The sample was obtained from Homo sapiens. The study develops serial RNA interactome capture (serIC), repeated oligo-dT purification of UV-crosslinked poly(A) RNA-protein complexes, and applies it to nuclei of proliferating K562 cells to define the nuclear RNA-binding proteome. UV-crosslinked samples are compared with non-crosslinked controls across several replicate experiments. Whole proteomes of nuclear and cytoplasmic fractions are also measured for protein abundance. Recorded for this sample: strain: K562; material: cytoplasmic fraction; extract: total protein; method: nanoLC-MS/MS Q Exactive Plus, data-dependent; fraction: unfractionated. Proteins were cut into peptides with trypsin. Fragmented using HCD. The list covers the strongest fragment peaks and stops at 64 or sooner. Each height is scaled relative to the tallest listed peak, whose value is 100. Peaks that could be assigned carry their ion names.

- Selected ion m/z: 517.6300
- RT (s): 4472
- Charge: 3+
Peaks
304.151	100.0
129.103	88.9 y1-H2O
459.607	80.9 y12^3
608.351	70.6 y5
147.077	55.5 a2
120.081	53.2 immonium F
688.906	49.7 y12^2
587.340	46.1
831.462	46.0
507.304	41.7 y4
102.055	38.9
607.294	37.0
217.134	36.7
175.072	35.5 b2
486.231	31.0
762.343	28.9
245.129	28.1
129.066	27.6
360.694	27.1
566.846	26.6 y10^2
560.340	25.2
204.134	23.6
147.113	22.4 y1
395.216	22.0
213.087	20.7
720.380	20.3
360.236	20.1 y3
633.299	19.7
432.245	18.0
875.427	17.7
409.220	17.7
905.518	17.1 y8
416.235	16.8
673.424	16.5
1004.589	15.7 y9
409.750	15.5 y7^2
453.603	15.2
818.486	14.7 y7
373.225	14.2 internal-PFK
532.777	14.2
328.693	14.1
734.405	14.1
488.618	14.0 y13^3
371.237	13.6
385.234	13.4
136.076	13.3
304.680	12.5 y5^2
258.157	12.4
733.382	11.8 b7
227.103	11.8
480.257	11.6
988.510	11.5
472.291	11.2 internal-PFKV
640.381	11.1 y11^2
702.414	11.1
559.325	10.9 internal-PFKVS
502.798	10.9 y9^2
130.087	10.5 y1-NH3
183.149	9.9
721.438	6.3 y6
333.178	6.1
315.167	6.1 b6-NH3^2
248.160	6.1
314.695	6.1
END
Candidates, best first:
* SSPFKVSPLTFGRK (99%)
Mods: none
Elemental formula: C72H115N19O19
Source protein: Caveolae-associated protein 2 (CAVIN2, O95810)
Protein positions: 287-300
Species: Homo sapiens
Measured neutral mass: 1549.868 Da
Order not fixed by the main ion series: G12-R13
Probable co-eluting peptide: TRHPDLPFPEITK, charge 3, m/z 517.62; its peaks: 248.160 y2; 258.157 b2; 395.216 b3; 587.340 y5; 607.294 b5; 720.380 b6; 734.405 y6; 831.462 y7